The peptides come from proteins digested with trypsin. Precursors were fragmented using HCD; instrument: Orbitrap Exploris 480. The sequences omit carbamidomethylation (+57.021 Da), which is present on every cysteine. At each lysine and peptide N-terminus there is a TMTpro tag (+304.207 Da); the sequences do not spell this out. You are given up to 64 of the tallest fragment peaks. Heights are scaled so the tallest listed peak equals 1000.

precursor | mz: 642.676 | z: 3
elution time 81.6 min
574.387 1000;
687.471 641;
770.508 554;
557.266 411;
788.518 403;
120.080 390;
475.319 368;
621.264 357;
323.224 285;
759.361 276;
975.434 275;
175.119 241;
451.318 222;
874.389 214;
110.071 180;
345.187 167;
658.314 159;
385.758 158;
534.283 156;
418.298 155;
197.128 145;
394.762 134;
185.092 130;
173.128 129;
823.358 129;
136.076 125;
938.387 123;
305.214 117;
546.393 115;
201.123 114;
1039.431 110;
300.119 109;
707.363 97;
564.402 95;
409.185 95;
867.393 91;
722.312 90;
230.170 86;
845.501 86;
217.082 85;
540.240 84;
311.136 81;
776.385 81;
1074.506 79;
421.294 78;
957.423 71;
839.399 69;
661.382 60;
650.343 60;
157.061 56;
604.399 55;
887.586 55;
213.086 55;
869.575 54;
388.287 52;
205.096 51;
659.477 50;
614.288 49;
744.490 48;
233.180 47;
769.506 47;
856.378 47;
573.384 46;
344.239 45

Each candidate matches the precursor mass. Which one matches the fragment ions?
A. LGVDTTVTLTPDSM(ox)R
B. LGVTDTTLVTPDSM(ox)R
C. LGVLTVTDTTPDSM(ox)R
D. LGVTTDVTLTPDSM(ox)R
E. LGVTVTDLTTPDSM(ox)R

Result: C, LGVLTVTDTTPDSM(ox)R. How many b and y ions does each candidate match? 9 for A, 9 for B, 15 for C, 9 for D and 10 for E.

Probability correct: 99%
Identified fragments: 574.387 [b3], 687.471 [b4], 770.508 [b5-H2O], 557.266 [y5-CH4SO], 788.518 [b5], 475.319 [b2], 621.264 [y5], 759.361 [y7-CH4SO], 975.434 [y9-CH4SO], 175.119 [y1], 874.389 [y8-CH4SO], 345.187 [y3-CH4SO], 658.314 [y6-CH4SO], 418.298 [b1], 185.092 [int. PD-CO], 173.128 [int. TV-CO], 823.358 [y7], 938.387 [y8], 305.214 [cleaved tag], 546.393 [a3], 201.123 [int. TV], 1039.431 [y9], 300.119 [int. PDS], 409.185 [y3], 722.312 [y6], 217.082 [int. TD], 311.136 [y5++], 1074.506 [y10-CH4SO], 887.586 [b6], 213.086 [int. PD], 869.575 [b6-H2O], 205.096 [y3++], 659.477 [a4]